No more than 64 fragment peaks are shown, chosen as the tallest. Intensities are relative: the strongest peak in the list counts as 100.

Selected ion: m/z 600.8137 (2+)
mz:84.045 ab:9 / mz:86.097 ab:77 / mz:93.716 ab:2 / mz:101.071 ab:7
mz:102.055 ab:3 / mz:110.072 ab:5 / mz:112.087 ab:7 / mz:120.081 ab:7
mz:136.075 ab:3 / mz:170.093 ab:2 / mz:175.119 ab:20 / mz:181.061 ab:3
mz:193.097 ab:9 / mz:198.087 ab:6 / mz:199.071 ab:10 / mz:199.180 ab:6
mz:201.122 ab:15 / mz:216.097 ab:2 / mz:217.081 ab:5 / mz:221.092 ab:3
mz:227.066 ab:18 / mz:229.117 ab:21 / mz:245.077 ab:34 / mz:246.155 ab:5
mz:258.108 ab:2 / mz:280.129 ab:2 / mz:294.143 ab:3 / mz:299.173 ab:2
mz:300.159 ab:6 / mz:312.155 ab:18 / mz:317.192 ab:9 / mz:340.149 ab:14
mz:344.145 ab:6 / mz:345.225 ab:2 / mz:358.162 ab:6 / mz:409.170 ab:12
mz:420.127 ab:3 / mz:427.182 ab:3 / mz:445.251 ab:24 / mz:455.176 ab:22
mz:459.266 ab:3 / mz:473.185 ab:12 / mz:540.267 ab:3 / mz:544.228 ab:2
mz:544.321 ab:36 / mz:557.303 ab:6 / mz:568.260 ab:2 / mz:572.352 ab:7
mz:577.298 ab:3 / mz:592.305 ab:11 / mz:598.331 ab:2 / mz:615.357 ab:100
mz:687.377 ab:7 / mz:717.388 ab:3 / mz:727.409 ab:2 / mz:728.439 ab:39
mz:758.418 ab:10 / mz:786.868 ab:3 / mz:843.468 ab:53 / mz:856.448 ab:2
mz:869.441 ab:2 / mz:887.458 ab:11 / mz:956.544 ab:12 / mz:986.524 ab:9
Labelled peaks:
- y1+, 175.119
- y2+, 246.155
- y3+, 317.192
- y4+, 445.251
- y5+, 544.321
- y6+, 615.357
- y7+, 728.439
- y8+, 843.468
- y9+, 956.544
- b2+, 245.077
- b3+, 358.162
- b4+, 473.185
- y6-NH3+, 598.331
- b2-H2O+, 227.066
- b3-H2O+, 340.149
- b4-H2O+, 455.176
- b5-H2O+, 568.260
- a1+, 102.055
- a2+, 217.081
- precursor-NH3++, 592.305
- internal DI-CO, 201.122
- internal DI, 229.117
- internal AVQ, 299.173
- internal DID, 344.145
- imm. E-H2O, 84.045
- imm. L/I, 86.097
- imm. Q, 101.071
- imm. R-NH3, 112.087
Candidate: EDIDIAVQAAR, probability 99%
Mods: none
Formula: C50H85N15O19
Calculated monoisotopic mass: 1199.6146 Da
Precursor mass error: -1.5 ppm
Share of listed intensity explained: 76%
Observed mass: 1199.613 Da
Order not fixed by the main ion series: E1-D2

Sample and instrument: This sample is of Drosophila melanogaster origin. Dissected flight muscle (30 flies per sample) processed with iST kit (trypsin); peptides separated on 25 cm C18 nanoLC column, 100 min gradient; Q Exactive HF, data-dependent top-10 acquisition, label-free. Experimental condition: material: flight muscle. The proteins had been digested by trypsin. For these measurements the instrument was Q Exactive HF and fragmentation was done by HCD.